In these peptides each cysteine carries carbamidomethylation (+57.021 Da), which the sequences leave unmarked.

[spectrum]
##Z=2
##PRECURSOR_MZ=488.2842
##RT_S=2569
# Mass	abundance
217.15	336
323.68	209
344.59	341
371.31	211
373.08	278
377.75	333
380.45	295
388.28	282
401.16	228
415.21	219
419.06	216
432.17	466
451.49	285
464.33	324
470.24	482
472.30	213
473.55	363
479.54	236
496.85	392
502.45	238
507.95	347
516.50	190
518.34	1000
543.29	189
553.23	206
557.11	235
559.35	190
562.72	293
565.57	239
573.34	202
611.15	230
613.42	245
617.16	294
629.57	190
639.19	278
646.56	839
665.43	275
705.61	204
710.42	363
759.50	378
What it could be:
#1 SELKFVPR: secure
PTMs: none
Chemical formula: C45H74N12O12
Matched intensity: 27%
Backbone bonds with an ion: 4 of 7
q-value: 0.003
From protein: Small muscular protein (SMPX, A0A6J0TBH1)
Species: Pogona vitticeps
Order not fixed by the main ion series: S1-E2, V6-R8
Fragment annotation: b(2) = 217.15 | y(3) = 371.31 | y(6)++ = 380.45 | prec-H2O++ = 479.54 | y(4) = 518.34 | y(5) = 646.56 | y(6) = 759.50

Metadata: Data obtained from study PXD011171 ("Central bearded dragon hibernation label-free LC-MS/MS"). Sample source (organism): Pogona vitticeps. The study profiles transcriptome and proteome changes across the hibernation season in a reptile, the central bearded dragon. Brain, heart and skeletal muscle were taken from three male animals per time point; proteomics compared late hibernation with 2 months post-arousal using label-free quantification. Tissue homogenized in RIPA buffer with protease inhibitors, trypsin digestion, nanoLC C18 60 min gradient, Orbitrap Fusion Lumos positive DDA, HCD with ion-trap MS2, label-free quantification, Mascot search. The sample was digested using trypsin. Instrument used: Orbitrap Fusion Lumos. Fragment masses are of low resolution, good to about 0.5 m/z.